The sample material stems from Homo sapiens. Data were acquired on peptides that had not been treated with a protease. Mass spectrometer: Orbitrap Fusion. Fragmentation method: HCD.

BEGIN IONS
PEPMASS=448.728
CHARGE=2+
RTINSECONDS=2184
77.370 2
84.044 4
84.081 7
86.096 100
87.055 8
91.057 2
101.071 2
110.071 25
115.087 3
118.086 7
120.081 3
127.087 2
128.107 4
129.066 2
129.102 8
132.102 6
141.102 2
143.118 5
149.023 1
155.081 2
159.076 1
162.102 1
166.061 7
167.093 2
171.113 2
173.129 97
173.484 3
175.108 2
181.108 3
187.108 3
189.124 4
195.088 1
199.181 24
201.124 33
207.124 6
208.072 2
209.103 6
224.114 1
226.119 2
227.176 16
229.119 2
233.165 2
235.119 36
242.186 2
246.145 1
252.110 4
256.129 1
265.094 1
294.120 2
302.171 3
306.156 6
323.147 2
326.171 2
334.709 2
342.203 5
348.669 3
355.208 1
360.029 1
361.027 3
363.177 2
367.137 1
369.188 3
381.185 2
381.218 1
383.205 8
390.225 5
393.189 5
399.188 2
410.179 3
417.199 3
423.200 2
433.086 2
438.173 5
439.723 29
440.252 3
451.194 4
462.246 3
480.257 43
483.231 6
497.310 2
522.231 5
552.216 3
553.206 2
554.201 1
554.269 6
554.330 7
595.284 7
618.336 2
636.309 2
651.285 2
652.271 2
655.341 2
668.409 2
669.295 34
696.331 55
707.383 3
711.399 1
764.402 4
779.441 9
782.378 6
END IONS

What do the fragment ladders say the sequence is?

The precursor appears at m/z 448.728 with charge 2+; its neutral mass is 895.441 Da.

y ions, from the C-terminus, starting at water plus a proton (19.018):
y1 118.086: +99.068 = V
y2 175.108: +57.022 = G
y3 246.145: +71.037 = A
y4 383.205: +137.060 = H
y5 480.257: +97.052 = P
y6 595.284: +115.027 = D
y7 696.331: +101.047 = T
Final y -> MH+: 200.12 = a gap that may be L/I + S, or T + V (this step gives no order)

b series, read from the N-terminus, beginning at a proton (1.007):
b2 201.124: +200.117 = a gap that may be L/I + S, or T + V (this step gives no order)
b3 302.171: +101.047 = T
b4 417.199: +115.028 = D

These singly charged ions give only part of the sequence: [200.117]TDPHAGV.

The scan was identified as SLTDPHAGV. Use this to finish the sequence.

SL weighs 200.116, for the gap of 200.117.
Total: 895.440 Da calculated, 895.441 Da from the precursor.

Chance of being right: 0.99
Ions assigned: 118.086 (y1) | 175.108 (y2) | 246.145 (y3) | 383.205 (y4) | 480.257 (y5) | 595.284 (y6) | 696.331 (y7) | 348.669 (y7 2+) | 201.124 (b2) | 302.171 (b3) | 417.199 (b4) | 399.188 (b4-H2O) | 381.185 (b8-H2O 2+) | 173.129 (a2) | 439.723 (precursor-H2O 2+) | 101.071 (AG-CO internal) | 129.066 (AG internal) | 181.108 (HA-CO internal) | 207.124 (PH-CO internal) | 209.103 (HA internal) | 235.119 (PH internal) | 306.156 (PHA internal) | 363.177 (PHAG internal) | 451.194 (TDPH internal) | 86.096 (imm L/I) | 110.071 (imm H)
Likely interfering peptide: ILDAGGHNV, 2+, precursor 448.24. Ions: 227.176 (b2) | 342.203 (b3) | 369.188 (y3) | 483.231 (y5) | 554.269 (y6) | 669.295 (y7) | 782.378 (y8)